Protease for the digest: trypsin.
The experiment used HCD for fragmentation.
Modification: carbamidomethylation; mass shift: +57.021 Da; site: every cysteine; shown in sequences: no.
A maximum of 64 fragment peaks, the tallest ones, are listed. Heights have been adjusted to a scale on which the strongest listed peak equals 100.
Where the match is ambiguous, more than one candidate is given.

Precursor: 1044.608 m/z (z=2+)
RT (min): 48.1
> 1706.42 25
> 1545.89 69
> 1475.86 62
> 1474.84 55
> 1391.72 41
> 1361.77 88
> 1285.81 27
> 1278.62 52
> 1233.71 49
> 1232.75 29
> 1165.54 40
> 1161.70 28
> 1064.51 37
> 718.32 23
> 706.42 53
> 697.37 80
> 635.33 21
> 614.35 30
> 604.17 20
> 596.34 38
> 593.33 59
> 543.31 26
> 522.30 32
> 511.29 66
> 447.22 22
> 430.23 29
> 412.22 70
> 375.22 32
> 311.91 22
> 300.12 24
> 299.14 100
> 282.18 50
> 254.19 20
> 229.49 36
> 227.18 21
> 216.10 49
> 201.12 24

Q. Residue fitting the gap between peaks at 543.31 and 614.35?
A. The spacing of 71.04 matches alanine (A), whose residue mass is 71.04.

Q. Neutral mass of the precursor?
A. The expression (m/z − 1.00728) × 2 evaluates to 2087.201 Da.

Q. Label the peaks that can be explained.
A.
ion	m/z
y3	375.22
y4	522.30
y5	593.33
y6	706.42
y10	1161.70
y11	1232.75
y12	1361.77
y13	1474.84
y14	1545.89
b2	216.10
b4	430.23
b5	543.31
b6	614.35
b3-18	299.14
b3-17	300.12
b4-18	412.22
b6-18	596.34
internal IL	227.18
internal LAFD	447.22

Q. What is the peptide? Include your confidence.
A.
  NTTILAIEALQTILAFDLK: 99%